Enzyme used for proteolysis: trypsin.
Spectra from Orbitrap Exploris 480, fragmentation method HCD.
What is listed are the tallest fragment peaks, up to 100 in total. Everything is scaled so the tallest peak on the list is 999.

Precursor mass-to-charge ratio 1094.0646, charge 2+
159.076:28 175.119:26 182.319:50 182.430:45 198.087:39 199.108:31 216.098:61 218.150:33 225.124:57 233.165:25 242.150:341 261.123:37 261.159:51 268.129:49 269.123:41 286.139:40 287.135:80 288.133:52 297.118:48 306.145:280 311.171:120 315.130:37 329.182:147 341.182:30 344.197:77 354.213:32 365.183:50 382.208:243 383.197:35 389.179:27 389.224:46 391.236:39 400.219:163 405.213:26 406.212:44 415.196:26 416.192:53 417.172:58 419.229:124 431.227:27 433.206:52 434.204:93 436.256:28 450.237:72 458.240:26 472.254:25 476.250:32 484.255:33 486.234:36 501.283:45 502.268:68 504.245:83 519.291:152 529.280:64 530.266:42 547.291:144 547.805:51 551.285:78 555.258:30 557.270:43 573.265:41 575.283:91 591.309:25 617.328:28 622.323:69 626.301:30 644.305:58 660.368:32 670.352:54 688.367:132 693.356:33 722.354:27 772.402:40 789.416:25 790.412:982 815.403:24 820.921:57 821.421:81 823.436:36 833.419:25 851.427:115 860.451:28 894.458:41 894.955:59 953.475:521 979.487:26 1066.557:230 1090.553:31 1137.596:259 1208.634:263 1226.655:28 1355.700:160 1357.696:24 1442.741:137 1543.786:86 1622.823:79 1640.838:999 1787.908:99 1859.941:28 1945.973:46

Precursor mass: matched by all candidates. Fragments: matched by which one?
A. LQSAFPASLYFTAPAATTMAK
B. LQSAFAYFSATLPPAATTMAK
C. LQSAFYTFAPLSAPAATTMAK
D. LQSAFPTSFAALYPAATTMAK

Option: D; peptide: LQSAFPTSFAALYPAATTMAK. Looking at matched b and y ions, we get 17 for A, 15 for B, 15 for C and 24 for D.

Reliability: very high, 99%
Fragment annotation:
159.076  int(SA)
198.087  int(QS-H2O)
199.108  int(PT)
216.098  int(QS)
218.150  y2
225.124  b2-NH3
242.150  b2
261.123  int(YP)
268.129  int(PTS-H2O)
269.123  int(QSA-H2O)
286.139  int(PTS)
287.135  int(QSA)
288.133  int(SAF-H2O)
306.145  int(SAF)
311.171  b3-H2O
329.182  b3
341.182  int(PAAT)
382.208  b4-H2O
400.219  b4
419.229  int(AALY)
433.206  y4-NH3
434.204  int(QSAF)
450.237  y4
504.245  int(PTSFA)
519.291  a5
529.280  b5-H2O
530.266  b5-NH3
547.291  b5
551.285  y5
575.283  int(PTSFAA)
622.323  y6
693.356  y7
772.402  y15^2+
790.412  y8
820.921  y16^2+
821.421  y16^2+ isotope
894.458  y17^2+
894.955  y17^2+ isotope
953.475  y9
979.487  b9
1066.557  y10
1137.596  y11
1208.634  y12
1355.700  y13
1442.741  y14
1543.786  y15
1622.823  y16-H2O
1640.838  y16
1787.908  y17
1945.973  y19